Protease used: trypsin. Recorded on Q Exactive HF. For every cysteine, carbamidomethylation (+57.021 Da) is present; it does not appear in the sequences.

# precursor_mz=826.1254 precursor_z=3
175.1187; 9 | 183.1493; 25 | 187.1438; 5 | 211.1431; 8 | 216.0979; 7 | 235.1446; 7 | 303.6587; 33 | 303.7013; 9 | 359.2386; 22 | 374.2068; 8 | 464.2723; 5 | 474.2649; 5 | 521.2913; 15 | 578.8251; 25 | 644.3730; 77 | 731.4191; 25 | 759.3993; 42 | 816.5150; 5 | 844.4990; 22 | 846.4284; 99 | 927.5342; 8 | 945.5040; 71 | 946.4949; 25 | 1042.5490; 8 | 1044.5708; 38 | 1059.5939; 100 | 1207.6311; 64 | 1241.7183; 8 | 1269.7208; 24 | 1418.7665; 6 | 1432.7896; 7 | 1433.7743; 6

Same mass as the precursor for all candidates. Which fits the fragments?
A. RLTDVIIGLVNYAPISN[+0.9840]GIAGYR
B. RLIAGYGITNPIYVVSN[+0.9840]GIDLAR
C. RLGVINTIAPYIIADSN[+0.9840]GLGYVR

Answer B: RLIAGYGITNPIYVVSN[+0.9840]GIDLAR.

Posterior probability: 99%
Interpreted peaks: 175.1187 -> y1, 359.2386 -> y3, 474.2649 -> y4, 644.3730 -> y6, 759.3993 -> y7, 846.4284 -> y8, 945.5040 -> y9, 1044.5708 -> y10, 1207.6311 -> y11, 731.4191 -> b7, 844.4990 -> b8, 1059.5939 -> b10, 578.8251 -> b11(2+), 1269.7208 -> b12, 1432.7896 -> b13, 927.5342 -> b9-H2O, 464.2723 -> b9-H2O(2+), 521.2913 -> b10-H2O(2+), 183.1493 -> PI-CO internal, 211.1431 -> PI internal, 216.0979 -> TN internal, 374.2068 -> PIY internal